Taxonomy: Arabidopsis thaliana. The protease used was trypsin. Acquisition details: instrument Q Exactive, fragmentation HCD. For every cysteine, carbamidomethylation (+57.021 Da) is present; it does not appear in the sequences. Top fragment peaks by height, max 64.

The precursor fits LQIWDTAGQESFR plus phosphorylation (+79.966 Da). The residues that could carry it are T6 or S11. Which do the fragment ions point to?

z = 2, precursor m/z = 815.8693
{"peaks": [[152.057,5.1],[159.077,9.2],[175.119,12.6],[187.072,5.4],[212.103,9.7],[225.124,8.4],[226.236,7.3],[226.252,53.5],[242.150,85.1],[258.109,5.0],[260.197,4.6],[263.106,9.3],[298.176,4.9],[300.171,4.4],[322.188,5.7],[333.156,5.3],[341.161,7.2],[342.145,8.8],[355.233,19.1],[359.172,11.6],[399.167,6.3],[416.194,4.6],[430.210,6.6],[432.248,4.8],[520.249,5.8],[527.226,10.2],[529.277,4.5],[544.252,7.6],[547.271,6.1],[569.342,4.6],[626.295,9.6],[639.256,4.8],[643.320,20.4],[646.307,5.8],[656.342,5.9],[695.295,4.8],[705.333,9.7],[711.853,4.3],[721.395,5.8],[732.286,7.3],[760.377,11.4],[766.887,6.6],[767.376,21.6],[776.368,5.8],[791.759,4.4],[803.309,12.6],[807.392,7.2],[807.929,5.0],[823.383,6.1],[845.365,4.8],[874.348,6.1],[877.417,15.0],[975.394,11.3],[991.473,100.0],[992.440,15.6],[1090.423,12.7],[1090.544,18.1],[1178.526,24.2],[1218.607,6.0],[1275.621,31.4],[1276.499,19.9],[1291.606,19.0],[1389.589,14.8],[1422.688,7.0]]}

Result: site S11, LQIWDTAGQES(ph)FR. On the basis of y6 at 803.309 and y7 at 874.348, the site that fits is S11, not T6.

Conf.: 99%
Labelled peaks:
175.12	y1
225.12	b2-NH3
242.15	b2
258.11	internal QE
300.17	internal IW
322.19	y2
355.23	b3
520.25	y4-H3PO4
646.31	y11-H3PO4 2+
656.34	b5
695.30	y11 2+
705.33	y6-H3PO4
776.37	y7-H3PO4
803.31	y6
874.35	y7
877.42	y8-H3PO4
975.39	y8
992.44	y9-H3PO4
1090.42	y9
1178.53	y10-H3PO4
1276.50	y10
1291.61	y11-H3PO4
1389.59	y11